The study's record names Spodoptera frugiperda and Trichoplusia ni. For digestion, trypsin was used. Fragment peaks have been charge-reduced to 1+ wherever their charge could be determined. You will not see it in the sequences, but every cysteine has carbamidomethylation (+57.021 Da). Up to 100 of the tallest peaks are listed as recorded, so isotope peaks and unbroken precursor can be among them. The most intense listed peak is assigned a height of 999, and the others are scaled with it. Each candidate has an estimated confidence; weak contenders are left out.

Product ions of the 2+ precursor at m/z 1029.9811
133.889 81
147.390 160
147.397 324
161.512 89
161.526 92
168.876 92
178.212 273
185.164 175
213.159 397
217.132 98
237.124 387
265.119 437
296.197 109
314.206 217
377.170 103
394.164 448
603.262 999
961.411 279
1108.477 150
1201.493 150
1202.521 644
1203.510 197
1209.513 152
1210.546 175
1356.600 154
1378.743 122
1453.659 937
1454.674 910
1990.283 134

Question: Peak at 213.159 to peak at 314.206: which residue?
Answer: Peak-to-peak difference 101.047; matches threonine (T), residue mass 101.048.

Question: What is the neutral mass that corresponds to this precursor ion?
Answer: That works out to 2057.948 Da: (m/z − 1.00728) × 2.

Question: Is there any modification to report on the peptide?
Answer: No, none.

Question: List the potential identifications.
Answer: LVTYEPFTFTQEPEDDK [0.99]

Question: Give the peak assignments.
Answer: 185.16 a_2, 213.16 b_2, 237.12 internal TY-CO, 265.12 internal TY, 296.20 b_3-H2O, 314.21 b_3, 377.17 y_3, 394.16 internal TYE, 603.26 y_5, 961.41 y_8, 1108.48 y_9, 1209.51 y_10, 1356.60 y_11, 1453.66 y_12, 1454.67 y_12 isotope

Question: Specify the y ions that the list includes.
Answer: y3, y5, y8, y9, y10, y11 and y12.

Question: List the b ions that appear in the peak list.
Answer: b2 and b3.

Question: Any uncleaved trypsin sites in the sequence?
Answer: No.

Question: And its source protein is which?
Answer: Negative elongation factor E (LOC113493505, A0A7E5VGE9, Trichoplusia ni), residues 186 to 202.